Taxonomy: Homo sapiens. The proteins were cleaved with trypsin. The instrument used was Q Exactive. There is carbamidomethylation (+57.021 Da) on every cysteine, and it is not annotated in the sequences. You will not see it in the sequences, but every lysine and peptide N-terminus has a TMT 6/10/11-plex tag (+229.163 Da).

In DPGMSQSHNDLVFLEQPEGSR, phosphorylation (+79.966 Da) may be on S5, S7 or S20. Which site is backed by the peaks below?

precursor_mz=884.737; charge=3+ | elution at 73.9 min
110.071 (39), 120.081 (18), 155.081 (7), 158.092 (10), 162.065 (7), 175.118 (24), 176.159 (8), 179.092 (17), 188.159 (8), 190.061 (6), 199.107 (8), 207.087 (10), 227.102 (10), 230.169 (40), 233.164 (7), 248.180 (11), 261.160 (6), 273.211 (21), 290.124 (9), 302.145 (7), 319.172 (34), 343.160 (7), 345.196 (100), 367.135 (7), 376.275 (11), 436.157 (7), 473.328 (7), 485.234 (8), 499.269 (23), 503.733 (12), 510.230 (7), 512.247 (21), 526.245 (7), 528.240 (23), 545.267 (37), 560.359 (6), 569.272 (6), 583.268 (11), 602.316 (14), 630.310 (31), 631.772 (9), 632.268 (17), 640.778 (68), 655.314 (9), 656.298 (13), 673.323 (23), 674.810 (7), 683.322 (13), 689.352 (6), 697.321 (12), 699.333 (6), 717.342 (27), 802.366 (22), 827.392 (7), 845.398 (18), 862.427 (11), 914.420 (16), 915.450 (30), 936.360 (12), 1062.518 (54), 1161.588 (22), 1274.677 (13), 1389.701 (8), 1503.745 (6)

It is on S7, making the peptide DPGMSQS(+79.97)HNDLVFLEQPEGSR. With the modification on S7 there is a fit to b5 at 717.342 and b6 at 845.398; with it on S5 there is not. The assignment to S7 agrees with y3 at 319.172, y5 at 545.267 and y9 at 1062.518, while the assignment to S20 does not.

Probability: 99%
Identified fragments: 175.118 y1, 319.172 y3, 545.267 y5, 673.323 y6, 802.366 y7, 915.450 y8, 1062.518 y9, 1161.588 y10, 1274.677 y11, 1389.701 y12, 1503.745 y13, 345.196 b1, 499.269 b3, 630.310 b4, 717.342 b5, 845.398 b6, 158.092 y1-NH3, 302.145 y3-NH3, 528.240 y5-NH3, 655.314 y6-H2O, 656.298 y6-NH3, 699.333 b5-H2O, 827.392 b6-H2O, 914.420 b7-H3PO4, 526.245 b8-H3PO4 2+, 583.268 b9-H3PO4 2+, 640.778 b10-H3PO4 2+, 697.321 b11-H3PO4 2+, 602.316 a4, 689.352 a5, 155.081 int PG, 199.107 int PE-CO, 227.102 int PE, 233.164 int FL-CO, 261.160 int FL, 343.160 int NDL, 367.135 int HND, 110.071 H immonium, 120.081 F immonium, 230.169 cleaved tag